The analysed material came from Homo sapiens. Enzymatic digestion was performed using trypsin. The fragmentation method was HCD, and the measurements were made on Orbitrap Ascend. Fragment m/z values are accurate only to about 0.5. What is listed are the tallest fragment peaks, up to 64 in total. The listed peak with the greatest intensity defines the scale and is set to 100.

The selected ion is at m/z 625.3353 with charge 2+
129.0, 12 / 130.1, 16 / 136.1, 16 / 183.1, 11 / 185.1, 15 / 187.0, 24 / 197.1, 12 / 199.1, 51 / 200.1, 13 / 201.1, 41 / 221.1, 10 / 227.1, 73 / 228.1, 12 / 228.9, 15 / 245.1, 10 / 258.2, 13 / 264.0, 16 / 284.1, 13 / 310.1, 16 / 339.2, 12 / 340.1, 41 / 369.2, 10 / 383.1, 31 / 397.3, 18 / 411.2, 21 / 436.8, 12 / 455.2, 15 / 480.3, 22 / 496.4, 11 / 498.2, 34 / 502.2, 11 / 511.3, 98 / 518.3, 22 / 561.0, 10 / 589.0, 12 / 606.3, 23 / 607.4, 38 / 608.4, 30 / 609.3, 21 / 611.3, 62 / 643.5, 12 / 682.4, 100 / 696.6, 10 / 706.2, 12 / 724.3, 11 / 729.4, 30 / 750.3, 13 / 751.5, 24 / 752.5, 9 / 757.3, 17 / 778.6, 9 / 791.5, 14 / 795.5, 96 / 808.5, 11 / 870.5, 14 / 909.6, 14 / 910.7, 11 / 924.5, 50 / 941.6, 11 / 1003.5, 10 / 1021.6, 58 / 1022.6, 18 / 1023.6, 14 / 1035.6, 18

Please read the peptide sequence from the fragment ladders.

The neutral mass of the precursor (m/z 625.3353, 2+) is 1248.656 Da.

In the y series, reading runs from the C-terminus and begins at water plus a proton (19.018):
y? 185.1: +166.1 = an open gap
y? 383.1: +198.0 = a gap that fits P + T, or V + V (order open)
y? 498.2: +115.1 = D
y? 611.3: +113.1 = L/I
y? 682.4: +71.1 = A
y? 795.5: +113.1 = L/I
y? 924.5: +129.0 = E
y? 1021.6: +97.1 = P
Delta mass, final y ion to intact peptide (MH+): 228.1 = a gap that fits D + L/I, or E + V, or M + P, or N + N (order open)

Sequence with mass gaps: <gap 228.1>PELALD<gap 198.0><gap 166.1>. I and L are not distinguished.

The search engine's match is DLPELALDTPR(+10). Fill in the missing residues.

228.1 = DL (calculated 228.111)
198.0 = TP (calculated 198.100)
166.1 = R(+10) (calculated 166.109)
Its calculated mass is 1248.659 Da, and the precursor gives 1248.656.

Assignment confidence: 0.99
Assignments:
682.4 → y6
511.3 → y9²⁺
795.5 → y7
611.3 → y5
1021.6 → y9
924.5 → y8
201.1 → a2
498.2 → y4
383.1 → y3
480.3 → y4-H2O
1022.6 → y9+i
455.2 → b4
185.1 → y1
1003.5 → y9-H2O